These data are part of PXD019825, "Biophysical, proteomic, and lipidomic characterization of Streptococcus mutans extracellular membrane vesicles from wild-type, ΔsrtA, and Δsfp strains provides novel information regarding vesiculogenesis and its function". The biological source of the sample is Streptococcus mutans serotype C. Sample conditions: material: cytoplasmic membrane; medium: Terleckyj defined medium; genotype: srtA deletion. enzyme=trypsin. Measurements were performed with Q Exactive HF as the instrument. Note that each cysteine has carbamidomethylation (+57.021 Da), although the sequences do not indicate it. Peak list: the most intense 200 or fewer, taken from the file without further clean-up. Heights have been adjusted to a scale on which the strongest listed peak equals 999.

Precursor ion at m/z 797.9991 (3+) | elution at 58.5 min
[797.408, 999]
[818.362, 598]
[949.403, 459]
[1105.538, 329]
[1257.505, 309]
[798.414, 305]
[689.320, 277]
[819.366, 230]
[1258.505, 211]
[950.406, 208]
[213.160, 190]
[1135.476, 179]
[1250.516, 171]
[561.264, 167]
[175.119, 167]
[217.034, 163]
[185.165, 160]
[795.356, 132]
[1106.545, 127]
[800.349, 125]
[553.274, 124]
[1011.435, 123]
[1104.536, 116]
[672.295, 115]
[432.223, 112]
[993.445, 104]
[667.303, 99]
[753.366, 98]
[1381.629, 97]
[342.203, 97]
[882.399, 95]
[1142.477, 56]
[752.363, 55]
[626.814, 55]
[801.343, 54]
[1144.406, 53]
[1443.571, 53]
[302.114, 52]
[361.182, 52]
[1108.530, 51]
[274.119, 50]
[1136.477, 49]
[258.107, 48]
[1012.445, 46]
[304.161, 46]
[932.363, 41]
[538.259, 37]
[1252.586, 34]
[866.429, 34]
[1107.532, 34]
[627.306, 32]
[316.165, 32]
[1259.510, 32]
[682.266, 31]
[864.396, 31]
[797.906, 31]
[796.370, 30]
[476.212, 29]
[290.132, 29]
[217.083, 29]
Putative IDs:
1) IGETHEGASQ(deam)MDWMEQEQER - confident, 99%
Precursor mass error: +0.5 ppm; Bonds covered: 14 of 19; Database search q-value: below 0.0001; Protein match: Elongation factor G (fusA, Q8DVV4); Measured neutral mass: 2390.975 Da; Residues the ladder does not order: I1-H5, G7-A8
Fragment assignments: 818.362 [y6] | 949.403 [y7] | 1257.505 [b12] | 689.320 [y5] | 819.366 [y6 13C] | 1258.505 [b12 13C] | 950.406 [y7 13C] | 1135.476 [y8] | 1250.516 [y9] | 561.264 [y4] | 175.119 [y1] | 795.356 [b8] | 800.349 [y6-H2O] | 1011.435 [b10] | 672.295 [y5-NH3] | 432.223 [y3] | 667.303 [b6] | 882.399 [b9] | 1142.477 [b11] | 801.343 [y6-NH3] | 1443.571 [b13] | 302.114 [DW internal] | 274.119 [DW-CO internal] | 1136.477 [y8 13C] | 258.107 [EQ internal] | 1012.445 [b10 13C] | 304.161 [y2] | 932.363 [y7-NH3] | 538.259 [b5] | 1259.510 [b12 13C2] | 682.266 [y10-H2O²⁺] | 864.396 [b9-H2O] | 217.083 [SQ(deam) internal]